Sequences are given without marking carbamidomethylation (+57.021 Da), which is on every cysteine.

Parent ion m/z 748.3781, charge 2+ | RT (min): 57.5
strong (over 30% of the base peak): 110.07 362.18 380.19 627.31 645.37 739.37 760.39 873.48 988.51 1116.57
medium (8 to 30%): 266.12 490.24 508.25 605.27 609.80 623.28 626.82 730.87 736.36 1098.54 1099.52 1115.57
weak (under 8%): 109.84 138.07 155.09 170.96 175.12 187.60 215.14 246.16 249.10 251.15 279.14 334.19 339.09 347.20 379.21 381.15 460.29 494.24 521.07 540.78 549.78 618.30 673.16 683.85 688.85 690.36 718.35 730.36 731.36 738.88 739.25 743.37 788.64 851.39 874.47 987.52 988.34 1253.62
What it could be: {"EIHQDLN[Deamidated]GQLTAR": "very strong"}
Modified residues: deamidation on N7; Intensity explained: 86%; Backbone bonds with an ion: 11 of 12; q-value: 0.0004; Species: Escherichia coli; Residues the ladder does not order: G8-Q9
Matched peaks:
- y11(2+), 627.31
- immonium H, 110.07
- y10, 1116.57
- y9, 988.51
- y7, 760.39
- y6, 645.37
- b3, 380.19
- parent-18(2+), 739.37
- y8, 873.48
- b3-18, 362.18
- internal HQ, 266.12
- b5, 623.28
- b5-18, 605.27
- y10-17, 1099.52
- b4, 508.25
- b4-18, 490.24
- b6, 736.36
- y10-18, 1098.54
- a2, 215.14
- y11-18(2+), 618.30
- internal HQD, 381.15
- internal IHQ, 379.21
- y1, 175.12
- y3, 347.20
- y12(2+), 683.85
- b7, 851.39
- y2, 246.16
- y10-18(2+), 549.78
- y4, 460.29
- b6-18, 718.35
- y11, 1253.62
- internal IHQD, 494.24
- y7-17, 743.37
- internal IH, 251.15

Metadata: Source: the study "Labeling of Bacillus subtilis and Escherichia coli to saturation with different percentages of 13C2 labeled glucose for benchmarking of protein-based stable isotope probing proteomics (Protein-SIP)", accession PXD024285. Organisms in this study: Escherichia coli and Bacillus subtilis subsp. subtilis 6051-HGW. Recorded for this sample: strain: K12; material: cells; medium: M9 minimal medium with glucose; treatment: glucose-2-13C labeling; dose: 0% 13C2 glucose (natural abundance). Digestion enzyme: trypsin. Data were collected with HCD fragmentation on Q Exactive Plus.